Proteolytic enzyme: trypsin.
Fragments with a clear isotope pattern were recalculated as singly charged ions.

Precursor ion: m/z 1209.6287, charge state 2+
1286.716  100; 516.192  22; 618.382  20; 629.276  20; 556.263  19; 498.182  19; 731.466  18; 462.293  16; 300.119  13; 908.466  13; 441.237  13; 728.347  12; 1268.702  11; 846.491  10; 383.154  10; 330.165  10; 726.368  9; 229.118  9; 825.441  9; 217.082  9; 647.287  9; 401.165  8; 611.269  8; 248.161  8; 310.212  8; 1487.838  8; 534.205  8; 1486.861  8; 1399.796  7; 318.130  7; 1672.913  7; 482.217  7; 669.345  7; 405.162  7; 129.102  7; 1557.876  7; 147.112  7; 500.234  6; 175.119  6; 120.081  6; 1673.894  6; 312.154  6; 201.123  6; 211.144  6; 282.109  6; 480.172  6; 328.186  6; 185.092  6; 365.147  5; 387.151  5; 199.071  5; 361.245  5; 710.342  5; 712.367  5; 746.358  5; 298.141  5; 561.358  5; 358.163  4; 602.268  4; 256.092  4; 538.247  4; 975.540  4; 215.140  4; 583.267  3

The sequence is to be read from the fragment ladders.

The neutral mass calculated from the precursor m/z 1209.6287 and charge 2+ is 2417.243 Da.

y ions, from the C-terminus, starting at water plus a proton (19.018):
y1 147.112: +128.094 = K
y2 248.161: +101.049 = T
y3 361.245: +113.084 = L/I
y4 462.293: +101.048 = T
y5 561.358: +99.065 = V
y6 618.382: +57.024 = G
y7 731.466: +113.084 = L/I
y8 846.491: +115.025 = D
y9 975.540: +129.049 = E
y 1286.716: +311.176 = an open gap
y 1399.796: +113.080 = L/I
y 1557.876: +158.080 = perhaps A + S, or G + T (order unknown)
y 1672.913: +115.037 = D
From the final y ion to the whole peptide (MH+): 745.34 = an open gap

b ladder, read from the N-terminal end, beginning with a proton (1.007):
b2 217.082: +216.075 = perhaps D + T, or E + S (order unknown)
b3 318.130: +101.048 = T
b5 534.205: +216.075 = perhaps D + T, or E + S (order unknown)
b6 647.287: +113.082 = L/I
b7 746.358: +99.071 = V

Reading, N- to C-terminus: <gap 216.075>T<gap 216.075>LVD<gap 158.080>L<gap 311.176>EDLGVTLTK (unresolved stretches are given as masses). L = Leu or Ile.

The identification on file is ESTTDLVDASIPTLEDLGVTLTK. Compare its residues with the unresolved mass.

Gap 216.075 -> ES (216.075)
Gap 216.075 -> TD (216.075)
Gap 158.080 -> AS (158.069)
Gap 311.176 -> PTL (311.185)
The whole peptide comes to 2417.242 Da, against 2417.243 measured.

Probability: 0.99
Ions assigned: 129.102 = y1-H2O; 147.112 = y1; 199.071 = b2-H2O; 201.123 = SI internal; 211.144 = IP internal; 215.140 = TL internal; 217.082 = b2; 229.118 = DL internal; 248.161 = y2; 300.119 = b3-H2O; 312.154 = TDL-H2O internal; 318.130 = b3; 328.186 = DLV internal; 330.165 = TDL internal; 358.163 = LED internal; 361.245 = y3; 401.165 = b4-H2O; 405.162 = STTD internal; 441.237 = PTLE internal; 462.293 = y4; 516.192 = b5-H2O; 534.205 = b5; 556.263 = PTLED internal; 561.358 = y5; 618.382 = y6; 629.276 = b6-H2O; 647.287 = b6; 669.345 = PTLEDL internal; 728.347 = b7-H2O; 731.466 = y7; 746.358 = b7; 846.491 = y8; 975.540 = y9; 1268.702 = y12-H2O; 1286.716 = y12; 1399.796 = y13; 1557.876 = y15; 1672.913 = y16